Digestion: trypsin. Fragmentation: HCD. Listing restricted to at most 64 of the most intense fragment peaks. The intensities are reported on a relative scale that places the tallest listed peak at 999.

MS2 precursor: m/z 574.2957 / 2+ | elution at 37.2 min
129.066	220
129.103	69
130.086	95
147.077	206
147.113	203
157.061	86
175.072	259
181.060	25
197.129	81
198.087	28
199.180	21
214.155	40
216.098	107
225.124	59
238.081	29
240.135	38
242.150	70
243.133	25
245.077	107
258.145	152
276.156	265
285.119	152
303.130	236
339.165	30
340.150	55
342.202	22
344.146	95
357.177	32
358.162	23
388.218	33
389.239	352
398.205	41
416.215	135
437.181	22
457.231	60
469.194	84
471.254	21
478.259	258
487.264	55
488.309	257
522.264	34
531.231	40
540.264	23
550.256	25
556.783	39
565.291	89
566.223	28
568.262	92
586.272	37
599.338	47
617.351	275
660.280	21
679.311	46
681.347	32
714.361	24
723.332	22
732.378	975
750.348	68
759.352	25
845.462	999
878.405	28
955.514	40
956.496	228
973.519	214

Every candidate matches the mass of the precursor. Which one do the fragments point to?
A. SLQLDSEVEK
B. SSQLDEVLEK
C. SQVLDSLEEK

The answer is SSQLDEVLEK, option B. Per candidate, the matched b and y ions number 2 for A, 14 for B and 3 for C.

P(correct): 0.99
Fragment matches:
  129.103 y1-H2O
  130.086 y1-NH3
  147.077 a2
  147.113 y1
  157.061 b2-H2O
  175.072 b2
  198.087 internal SQ-H2O
  214.155 internal QL-CO
  216.098 internal SQ
  225.124 internal LE-H2O
  242.150 internal QL
  243.133 internal LE
  245.077 internal DE
  258.145 y2-H2O
  276.156 y2
  285.119 b3-H2O
  303.130 b3
  340.150 internal LDE-H2O
  342.202 internal EVL
  344.146 internal DEV
  357.177 internal QLD
  358.162 internal LDE
  388.218 a4
  389.239 y3
  398.205 b4-H2O
  416.215 b4
  457.231 internal LDEV
  478.259 y8-H2O^2
  487.264 y8^2
  488.309 y4
  522.264 y9-NH3^2
  565.291 precursor-H2O^2
  599.338 y5-H2O
  617.351 y5
  660.280 b6
  714.361 y6-H2O
  732.378 y6
  759.352 b7
  845.462 y7
  955.514 y8-H2O
  956.496 y8-NH3
  973.519 y8